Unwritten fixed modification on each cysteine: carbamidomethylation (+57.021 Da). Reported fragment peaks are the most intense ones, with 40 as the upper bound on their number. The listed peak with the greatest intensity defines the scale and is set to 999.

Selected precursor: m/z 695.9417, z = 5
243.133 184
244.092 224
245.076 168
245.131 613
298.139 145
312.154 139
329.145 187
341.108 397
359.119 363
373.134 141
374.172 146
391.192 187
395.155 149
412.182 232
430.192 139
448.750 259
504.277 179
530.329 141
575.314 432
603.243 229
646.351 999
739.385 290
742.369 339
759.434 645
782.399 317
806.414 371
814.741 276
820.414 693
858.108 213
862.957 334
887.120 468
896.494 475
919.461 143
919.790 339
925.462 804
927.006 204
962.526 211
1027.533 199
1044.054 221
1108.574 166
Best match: MLEDNVDSLNEEYAKLKAQEQMHLAALSER
Certainty: 0.99
Elemental formula: C147H239N41O52S2
Calculated monoisotopic mass: 3474.6759 Da
Matched intensity: 87%
Cleavages seen: 22 of 29
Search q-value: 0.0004
From protein: Kinesin heavy chain (P21613)
Location: 656-685
Measured neutral mass: 3474.672 Da
Order not fixed by the main ion series: M1-L2, D4-N5, A18-Q21, S28-R30
What each peak is: y3 (391.192) | y4 (504.277) | y5 (575.314) | y6 (646.351) | y7 (759.434) | y8 (896.494) | y8^2 (448.750) | y9 (1027.533) | y13^2 (742.369) | y14^2 (806.414) | y15^2 (862.957) | y16^2 (927.006) | y17^2 (962.526) | y18^2 (1044.054) | y19^2 (1108.574) | y19^3 (739.385) | y20^3 (782.399) | y21^3 (820.414) | y22^3 (858.108) | y23^3 (887.120) | y24^3 (925.462) | b2 (245.131) | b3 (374.172) | b5 (603.243) | int LE (243.133) | int NE (244.092) | int ED (245.076) | int DNV (329.145) | int EDN-H2O (341.108) | int EDN (359.119) | int NEE (373.134) | int DSLN (430.192)

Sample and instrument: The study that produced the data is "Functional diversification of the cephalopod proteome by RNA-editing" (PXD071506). Species listed for the study: Homo sapiens and Doryteuthis pealeii. Cleavage enzyme: trypsin. Instrument and fragmentation method: Orbitrap Exploris 480, HCD.